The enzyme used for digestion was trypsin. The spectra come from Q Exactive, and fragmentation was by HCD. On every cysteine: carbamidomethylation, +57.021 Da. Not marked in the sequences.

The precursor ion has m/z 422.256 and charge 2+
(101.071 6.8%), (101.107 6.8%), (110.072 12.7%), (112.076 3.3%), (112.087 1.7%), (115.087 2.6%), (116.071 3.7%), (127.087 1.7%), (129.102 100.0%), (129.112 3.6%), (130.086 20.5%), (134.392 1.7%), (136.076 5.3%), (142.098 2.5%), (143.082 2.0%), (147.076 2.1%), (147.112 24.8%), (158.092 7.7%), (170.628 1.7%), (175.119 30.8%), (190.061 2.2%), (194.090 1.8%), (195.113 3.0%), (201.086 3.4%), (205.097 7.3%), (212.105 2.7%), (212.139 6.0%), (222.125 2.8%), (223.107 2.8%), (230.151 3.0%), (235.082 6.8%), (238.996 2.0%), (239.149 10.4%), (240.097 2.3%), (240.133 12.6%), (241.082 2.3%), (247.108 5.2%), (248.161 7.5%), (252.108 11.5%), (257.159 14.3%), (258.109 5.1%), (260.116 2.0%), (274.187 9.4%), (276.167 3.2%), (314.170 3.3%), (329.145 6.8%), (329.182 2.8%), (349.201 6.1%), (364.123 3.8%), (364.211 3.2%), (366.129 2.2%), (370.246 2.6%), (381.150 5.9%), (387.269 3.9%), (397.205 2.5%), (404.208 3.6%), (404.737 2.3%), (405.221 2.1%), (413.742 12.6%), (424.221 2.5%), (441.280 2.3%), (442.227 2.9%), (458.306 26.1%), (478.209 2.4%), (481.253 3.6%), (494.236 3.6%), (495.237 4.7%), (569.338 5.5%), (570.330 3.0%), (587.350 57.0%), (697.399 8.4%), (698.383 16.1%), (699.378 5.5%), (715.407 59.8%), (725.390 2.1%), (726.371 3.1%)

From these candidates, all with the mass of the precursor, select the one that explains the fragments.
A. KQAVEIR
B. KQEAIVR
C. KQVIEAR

Answer: B (KQEAIVR).

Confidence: firm
What each peak is:
y6: 715.407
y5: 587.350
y1: 175.119
y4: 458.306
y6-17: 698.383
b2: 257.159
b2-17: 240.133
prec-17^2+: 413.742
b2-18: 239.149
y2: 274.187
y6-18: 697.399
y1-17: 158.092
internal QEA: 329.145
imm. Q: 101.071
a1: 101.107
y6-18^2+: 349.201
y5-18: 569.338
internal QE: 258.109
y3: 387.269
imm. R: 129.112
internal EA: 201.086
internal EAI: 314.170
b5: 570.330
internal QEAI: 442.227
y3-17: 370.246
y4-17: 441.280
internal QE-18: 240.097
imm. R-17: 112.087